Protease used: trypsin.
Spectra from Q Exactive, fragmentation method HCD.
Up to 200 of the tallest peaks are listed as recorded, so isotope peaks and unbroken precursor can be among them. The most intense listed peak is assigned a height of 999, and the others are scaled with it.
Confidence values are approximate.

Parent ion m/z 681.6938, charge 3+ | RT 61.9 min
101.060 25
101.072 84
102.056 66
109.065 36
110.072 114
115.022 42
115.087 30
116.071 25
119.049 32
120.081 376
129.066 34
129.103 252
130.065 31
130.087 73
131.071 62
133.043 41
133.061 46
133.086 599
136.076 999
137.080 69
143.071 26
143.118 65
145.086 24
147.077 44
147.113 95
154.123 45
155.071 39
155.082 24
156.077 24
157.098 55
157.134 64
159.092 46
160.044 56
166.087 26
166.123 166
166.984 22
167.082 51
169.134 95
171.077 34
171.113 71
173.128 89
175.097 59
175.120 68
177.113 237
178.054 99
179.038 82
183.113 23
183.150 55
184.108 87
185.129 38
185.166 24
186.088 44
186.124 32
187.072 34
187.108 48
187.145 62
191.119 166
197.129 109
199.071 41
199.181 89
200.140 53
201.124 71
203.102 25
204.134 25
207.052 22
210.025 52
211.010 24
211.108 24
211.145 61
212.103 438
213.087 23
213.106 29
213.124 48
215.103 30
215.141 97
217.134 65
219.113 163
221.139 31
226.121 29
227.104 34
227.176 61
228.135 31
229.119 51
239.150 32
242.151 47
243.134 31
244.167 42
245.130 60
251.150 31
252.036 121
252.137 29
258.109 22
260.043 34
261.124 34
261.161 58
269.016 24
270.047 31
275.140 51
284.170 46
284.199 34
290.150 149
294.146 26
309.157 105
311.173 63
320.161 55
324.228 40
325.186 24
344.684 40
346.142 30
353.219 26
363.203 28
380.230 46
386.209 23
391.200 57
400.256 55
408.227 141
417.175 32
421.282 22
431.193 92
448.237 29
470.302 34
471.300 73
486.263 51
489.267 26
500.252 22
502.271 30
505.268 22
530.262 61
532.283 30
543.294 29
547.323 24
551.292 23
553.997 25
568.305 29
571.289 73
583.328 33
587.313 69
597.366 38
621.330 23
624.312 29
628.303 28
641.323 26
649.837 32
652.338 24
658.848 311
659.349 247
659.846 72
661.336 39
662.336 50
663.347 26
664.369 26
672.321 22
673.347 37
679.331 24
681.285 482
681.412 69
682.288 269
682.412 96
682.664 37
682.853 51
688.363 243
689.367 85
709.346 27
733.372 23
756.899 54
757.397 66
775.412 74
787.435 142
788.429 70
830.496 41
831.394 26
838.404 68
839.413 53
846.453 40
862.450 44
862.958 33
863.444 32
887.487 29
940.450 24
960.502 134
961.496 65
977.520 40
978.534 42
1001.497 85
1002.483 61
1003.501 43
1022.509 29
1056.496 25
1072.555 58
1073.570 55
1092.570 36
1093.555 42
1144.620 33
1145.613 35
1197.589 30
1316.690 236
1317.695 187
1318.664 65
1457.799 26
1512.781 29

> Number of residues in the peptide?
The peptide has 19 residues.

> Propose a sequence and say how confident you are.
GVYPNPVPFADVVTTTTHK
How sure: very high

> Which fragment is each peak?
  136.076 imm Y
  120.081 imm F
  658.848 y12^2+
  129.103 a2
  659.349 y12^2+ isotope
  688.363 y6
  1316.690 y12
  1317.695 y12 isotope
  787.435 y7
  408.227 int. PNPV
  110.072 imm H
  309.157 int. PNP
  147.113 y1
  431.193 int. PFAD
  184.108 y3-H2O^2+
  689.367 y6 isotope
  130.087 y1-NH3
  659.846 y12^2+ 2nd isotope
  137.080 imm Y isotope
  587.313 y5
  757.397 y14^2+ isotope
  311.173 int. NPV
  530.262 int. PFADV
  1072.555 y10
  157.098 b2
  320.161 b3
  756.899 y14^2+
  486.263 y4
  284.170 y2
  862.450 y16^2+
  344.684 y6^2+
  862.958 y16^2+ isotope
  649.837 y12-H2O^2+
  1512.781 y14
  628.303 b6
  940.450 b18-NH3^2+

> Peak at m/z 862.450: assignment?
The peak at m/z 862.450 is assigned to y16^2+, which represents the last 16 residues (PNPVPFADVVTTTTHK), charge 2+.

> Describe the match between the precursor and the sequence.
Referenced to the computed m/z of 681.6897, the error is +6.0 ppm.

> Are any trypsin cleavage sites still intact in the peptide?
None.

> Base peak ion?
For m/z 136.076, the assignment is imm Y: the immonium ion of tyrosine.